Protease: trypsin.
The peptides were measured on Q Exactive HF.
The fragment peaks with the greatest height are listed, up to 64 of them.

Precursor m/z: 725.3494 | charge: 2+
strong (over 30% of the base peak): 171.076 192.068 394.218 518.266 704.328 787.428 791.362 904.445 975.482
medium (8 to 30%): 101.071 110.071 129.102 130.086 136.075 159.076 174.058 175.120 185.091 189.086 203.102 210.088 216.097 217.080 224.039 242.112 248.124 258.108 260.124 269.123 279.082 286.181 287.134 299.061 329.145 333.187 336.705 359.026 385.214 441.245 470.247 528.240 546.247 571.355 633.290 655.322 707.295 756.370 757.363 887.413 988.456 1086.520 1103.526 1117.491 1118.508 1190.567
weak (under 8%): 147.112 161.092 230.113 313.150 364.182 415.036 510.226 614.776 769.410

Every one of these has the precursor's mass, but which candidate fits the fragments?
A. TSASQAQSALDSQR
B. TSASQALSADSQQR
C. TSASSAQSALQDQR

Answer B: TSASQALSADSQQR. Ion matches (b and y): 8 for A, 12 for B and 8 for C.

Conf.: very strong
Labelled peaks: 101.07 immonium Q, 159.08 int(SA), 161.09 a2, 171.08 b2-H2O, 175.12 y1, 189.09 b2, 216.10 int(SQ), 242.11 b3-H2O, 260.12 b3, 269.12 int(ASQ-H2O), 287.13 int(ASQ), 329.15 b4-H2O, 518.27 y4, 528.24 b6-H2O, 546.25 b6, 633.29 y5, 704.33 y6, 791.36 y7, 887.41 y8-NH3, 904.45 y8, 975.48 y9, 1086.52 y10-NH3, 1103.53 y10, 1190.57 y11